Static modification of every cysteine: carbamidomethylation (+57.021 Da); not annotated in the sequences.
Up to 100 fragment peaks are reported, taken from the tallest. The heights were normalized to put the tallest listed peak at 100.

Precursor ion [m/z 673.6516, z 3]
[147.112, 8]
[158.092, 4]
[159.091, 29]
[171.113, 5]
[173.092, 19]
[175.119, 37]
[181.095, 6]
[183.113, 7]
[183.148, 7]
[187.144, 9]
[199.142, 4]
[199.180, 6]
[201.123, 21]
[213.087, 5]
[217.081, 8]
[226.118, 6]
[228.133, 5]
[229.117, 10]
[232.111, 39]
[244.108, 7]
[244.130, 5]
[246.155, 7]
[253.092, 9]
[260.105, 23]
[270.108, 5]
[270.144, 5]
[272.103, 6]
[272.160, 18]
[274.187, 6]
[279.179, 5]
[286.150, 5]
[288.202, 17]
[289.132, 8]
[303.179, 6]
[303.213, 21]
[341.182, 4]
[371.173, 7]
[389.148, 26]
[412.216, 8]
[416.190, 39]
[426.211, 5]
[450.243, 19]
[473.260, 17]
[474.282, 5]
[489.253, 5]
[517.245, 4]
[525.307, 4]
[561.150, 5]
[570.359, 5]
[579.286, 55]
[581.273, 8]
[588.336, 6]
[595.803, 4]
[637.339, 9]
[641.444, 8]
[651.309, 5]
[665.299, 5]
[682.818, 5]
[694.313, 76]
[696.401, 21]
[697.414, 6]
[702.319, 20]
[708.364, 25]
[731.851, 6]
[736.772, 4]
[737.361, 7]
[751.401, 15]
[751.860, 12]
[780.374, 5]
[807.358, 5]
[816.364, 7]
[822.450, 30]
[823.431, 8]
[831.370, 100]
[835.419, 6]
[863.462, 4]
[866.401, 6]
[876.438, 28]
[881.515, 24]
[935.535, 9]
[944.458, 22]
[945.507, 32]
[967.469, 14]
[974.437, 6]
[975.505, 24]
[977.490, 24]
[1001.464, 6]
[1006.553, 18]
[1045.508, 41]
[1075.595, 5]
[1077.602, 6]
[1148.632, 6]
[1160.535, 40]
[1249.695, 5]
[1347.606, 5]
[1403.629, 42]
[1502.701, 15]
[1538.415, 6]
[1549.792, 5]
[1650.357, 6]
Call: KCVEVGWDTLHDEFQR
Certainty: almost certain, 99%
Precursor mass error: +0.7 ppm
Matched intensity: 54%
Bond coverage: 13 of 15
Neutral mass: 2017.933 Da
Order taken from the database: K1-C2, G6-W7
Peak identities:
158.092,y1-NH3+
159.091,W immonium
175.119,y1+
201.123,internal VE-CO
217.081,internal DT
229.117,internal VE
232.111,internal CV-CO
244.108,internal GW
253.092,internal HD
260.105,internal CV
272.103,b2-NH3+
286.150,y2-NH3+
289.132,b2+
303.179,y2+
371.173,b3-NH3+
389.148,internal CVE
416.190,y6++
450.243,y3+
517.245,b4+
579.286,y4+
665.299,y10-NH3++
694.313,y5+
702.319,y11++
751.860,y12++
807.358,y13-H2O++
816.364,y13++
831.370,y6+
944.458,y7+
974.437,b8+
1045.508,y8+
1160.535,y9+
1403.629,y11+
1502.701,y12+

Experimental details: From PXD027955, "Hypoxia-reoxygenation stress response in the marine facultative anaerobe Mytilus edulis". The sample material stems from Mytilus edulis. Recorded for this sample: material: digestive gland mitochondria; extract: phosphoprotein enrichment; treatment: normoxic control. Cleavage enzyme: trypsin. Source instrument: Q Exactive.